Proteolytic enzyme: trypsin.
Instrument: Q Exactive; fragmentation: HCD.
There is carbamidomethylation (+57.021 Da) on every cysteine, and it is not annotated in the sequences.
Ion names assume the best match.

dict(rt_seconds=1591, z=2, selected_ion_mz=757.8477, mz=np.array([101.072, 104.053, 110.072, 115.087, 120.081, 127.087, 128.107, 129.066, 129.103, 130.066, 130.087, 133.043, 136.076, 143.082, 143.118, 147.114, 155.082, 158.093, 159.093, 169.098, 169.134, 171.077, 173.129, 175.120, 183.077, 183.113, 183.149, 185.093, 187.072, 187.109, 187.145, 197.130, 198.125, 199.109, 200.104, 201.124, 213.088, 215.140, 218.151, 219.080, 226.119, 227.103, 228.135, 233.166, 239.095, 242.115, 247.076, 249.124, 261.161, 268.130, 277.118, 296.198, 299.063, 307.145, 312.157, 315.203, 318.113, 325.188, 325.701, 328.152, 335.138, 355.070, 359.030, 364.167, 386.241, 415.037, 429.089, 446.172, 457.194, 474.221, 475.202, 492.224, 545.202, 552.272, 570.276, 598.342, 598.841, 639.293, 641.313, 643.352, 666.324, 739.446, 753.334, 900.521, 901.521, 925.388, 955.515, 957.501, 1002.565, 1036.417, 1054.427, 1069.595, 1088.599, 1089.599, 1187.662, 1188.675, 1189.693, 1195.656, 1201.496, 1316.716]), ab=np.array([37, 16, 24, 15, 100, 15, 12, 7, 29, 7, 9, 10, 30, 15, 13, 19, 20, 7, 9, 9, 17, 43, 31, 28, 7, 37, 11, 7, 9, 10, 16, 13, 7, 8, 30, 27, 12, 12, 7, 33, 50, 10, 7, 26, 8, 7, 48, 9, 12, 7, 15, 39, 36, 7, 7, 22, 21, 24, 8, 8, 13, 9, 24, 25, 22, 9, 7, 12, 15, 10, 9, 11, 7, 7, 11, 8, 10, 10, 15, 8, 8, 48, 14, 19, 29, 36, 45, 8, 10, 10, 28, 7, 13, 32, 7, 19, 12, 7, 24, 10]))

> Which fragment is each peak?
147.114 -> y1 +K, 307.145 -> y2 +C, 364.167 -> y3 +G, 492.224 -> y4 +Q, 639.293 -> y5 +F, 753.334 -> y6 +N, 925.388 -> y8 +GD, 1054.427 -> y9 +E, 1201.496 -> y10 +F, 201.124 -> b2 +VT, 129.103 -> y1-H2O, 130.087 -> y1-NH3, 475.202 -> y4-NH3, 1036.417 -> y9-H2O, 183.113 -> b2-H2O, 296.198 -> b3-H2O, 173.129 -> a2, 101.072 -> immonium Q, 120.081 -> immonium F, 133.043 -> immonium C(cam)

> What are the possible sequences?
VTLFEGDNFQGCK (very strong)
Likely co-fragmented peptide: VPQVSTPTLVEVSR [z=2] - 175.120 -> y1, 197.130 -> b2, 325.188 -> b3, 900.521 -> y8, 1088.599 -> y10, 1187.662 -> y11